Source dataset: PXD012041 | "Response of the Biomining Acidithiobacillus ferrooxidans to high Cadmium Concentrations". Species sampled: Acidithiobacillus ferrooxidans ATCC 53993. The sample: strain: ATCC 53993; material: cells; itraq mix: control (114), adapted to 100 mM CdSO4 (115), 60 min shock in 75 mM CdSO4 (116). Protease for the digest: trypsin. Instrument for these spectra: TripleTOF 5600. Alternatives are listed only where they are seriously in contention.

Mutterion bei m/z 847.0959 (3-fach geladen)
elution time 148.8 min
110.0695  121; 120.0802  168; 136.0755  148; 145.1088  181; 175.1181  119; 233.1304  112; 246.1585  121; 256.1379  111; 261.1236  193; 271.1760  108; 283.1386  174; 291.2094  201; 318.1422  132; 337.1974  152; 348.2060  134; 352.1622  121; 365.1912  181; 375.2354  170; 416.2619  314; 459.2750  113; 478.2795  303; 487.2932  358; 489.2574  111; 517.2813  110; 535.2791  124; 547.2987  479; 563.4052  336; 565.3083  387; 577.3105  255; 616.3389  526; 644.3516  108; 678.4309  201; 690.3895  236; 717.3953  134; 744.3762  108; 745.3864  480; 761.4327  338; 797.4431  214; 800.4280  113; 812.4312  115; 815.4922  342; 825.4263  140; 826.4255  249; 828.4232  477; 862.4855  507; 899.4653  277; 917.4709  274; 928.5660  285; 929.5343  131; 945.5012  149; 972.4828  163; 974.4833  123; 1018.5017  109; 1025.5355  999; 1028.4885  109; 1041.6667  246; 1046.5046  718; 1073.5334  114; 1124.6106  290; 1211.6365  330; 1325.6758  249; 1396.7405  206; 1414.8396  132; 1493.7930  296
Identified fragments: y1 (175.1181), y3 (375.2354), y5 (577.3105), y6 (690.3895), y7 (761.4327), y8 (862.4855), y9 (1025.5355), y10 (1124.6106), y11 (1211.6365), y12 (1325.6758), y13 (1396.7405), y14 (1493.7930), b1 (246.1585), b3 (416.2619), b4 (487.2932), b5 (616.3389), b6 (745.3864), b8 (917.4709), b9 (1046.5046), y2-NH3 (271.1760), y4-NH3 (489.2574), y19-NH3 2+ (1018.5017), b7-H2O (828.4232), b8-H2O (899.4653), b9-H2O (1028.4885), int(PAN) (283.1386), Y immonium (136.0755), cleaved tag (145.1088)
Peptide matches:
  [iTRAQ4plex]-TLGAEETAEPANSVYTALAMSLR 0.99
Theoretical neutral mass: 2538.2758 Da
Precursor mass error: -3.9 ppm
Explained intensity: 56%
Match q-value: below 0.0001
Protein: Alpha-1,4 glucan phosphorylase (DN052_05635, A0A2W1KJH2)
Residues: 34-56
Observed mass: 2538.266 Da